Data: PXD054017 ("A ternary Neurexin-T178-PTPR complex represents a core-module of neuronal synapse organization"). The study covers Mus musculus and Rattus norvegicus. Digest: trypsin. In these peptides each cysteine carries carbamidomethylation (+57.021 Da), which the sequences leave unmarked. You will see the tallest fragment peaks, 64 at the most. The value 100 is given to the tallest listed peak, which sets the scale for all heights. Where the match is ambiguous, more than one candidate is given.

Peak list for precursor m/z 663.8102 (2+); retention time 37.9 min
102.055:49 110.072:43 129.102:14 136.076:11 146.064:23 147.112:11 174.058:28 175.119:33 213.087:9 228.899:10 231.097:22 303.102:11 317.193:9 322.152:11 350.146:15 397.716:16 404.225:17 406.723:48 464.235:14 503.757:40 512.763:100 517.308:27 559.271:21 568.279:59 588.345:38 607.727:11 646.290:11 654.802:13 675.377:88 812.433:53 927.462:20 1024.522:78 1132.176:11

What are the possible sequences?
[+42.0106]-MEPDHSALSAAR
ID confidence: high, 99%

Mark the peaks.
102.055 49 imm E
110.072 43 imm H
129.102 14 ?
136.076 11 ?
146.064 23 a1
147.112 11 ?
174.058 28 b1
175.119 33 y1
213.087 9 int PD
228.899 10 ?
231.097 22 ?
303.102 11 b2
317.193 9 y3
322.152 11 ?
350.146 15 int PDH
397.716 16 y8-18(2+)
404.225 17 y4
406.723 48 y8(2+)
464.235 14 y9(2+)
503.757 40 y10-18(2+)
512.763 100 y10(2+)
517.308 27 y5
559.271 21 ?
568.279 59 y11-18(2+)
588.345 38 y6
607.727 11 ?
646.290 11 ?
654.802 13 prec-18(2+)
675.377 88 y7
812.433 53 y8
927.462 20 y9
1024.522 78 y10
1132.176 11 ?

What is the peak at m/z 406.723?
Peak m/z 406.723 -> y8(2+): the last 8 residues (HSALSAAR), charge 2+.